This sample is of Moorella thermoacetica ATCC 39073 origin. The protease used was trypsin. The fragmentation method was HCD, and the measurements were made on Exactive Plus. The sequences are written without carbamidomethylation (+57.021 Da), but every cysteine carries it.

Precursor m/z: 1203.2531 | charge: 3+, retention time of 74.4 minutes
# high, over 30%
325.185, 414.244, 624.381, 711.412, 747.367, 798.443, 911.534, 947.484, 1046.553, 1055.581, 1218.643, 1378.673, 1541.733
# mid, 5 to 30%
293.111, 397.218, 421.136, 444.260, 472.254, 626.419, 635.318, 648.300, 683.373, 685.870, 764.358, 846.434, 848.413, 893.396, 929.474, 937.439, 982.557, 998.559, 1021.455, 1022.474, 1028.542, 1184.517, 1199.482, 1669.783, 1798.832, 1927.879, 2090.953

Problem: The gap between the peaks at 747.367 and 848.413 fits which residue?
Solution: For a gap of 101.046, the match is threonine (T), with residue mass 101.048.

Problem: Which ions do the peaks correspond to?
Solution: 414.24 y4, 624.38 y6 +PL, 711.41 y7 +S, 798.44 y8 +S, 911.53 y9 +L, 998.56 y10 +S, 1055.58 y11 +G, 1218.64 y12 +Y, 1378.67 y13 +C, 1541.73 y14 +Y, 1669.78 y15 +Q, 1798.83 y16 +E, 1927.88 y17 +E, 2090.95 y18 +Y, 421.14 b4, 648.30 b6 +KV, 747.37 b7 +V, 848.41 b8 +T, 947.48 b9 +V, 1046.55 b10 +V, 685.87 b13²⁺ +PNL, 397.22 y4-NH3, 683.37 b7-CH4SO, 929.47 b9-H2O, 982.56 b10-CH4SO, 1028.54 b10-H2O, 293.11 int YE, 325.19 int PNL, 472.25 int PNLF, 635.32 int PNLFY, 764.36 int PNLFYE

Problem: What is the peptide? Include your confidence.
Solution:
1. DTGM(+15.99)KVVTVVPNLFYEEQYCYGSLSSPLPAAR	99%

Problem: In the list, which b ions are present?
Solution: b4, b6, b7, b8, b9, b10 and b13.

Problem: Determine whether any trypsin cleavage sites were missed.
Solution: Uncut after K5; total 1.

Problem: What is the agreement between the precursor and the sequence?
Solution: Against the calculated m/z of 1203.2531, the error is 0.0 ppm.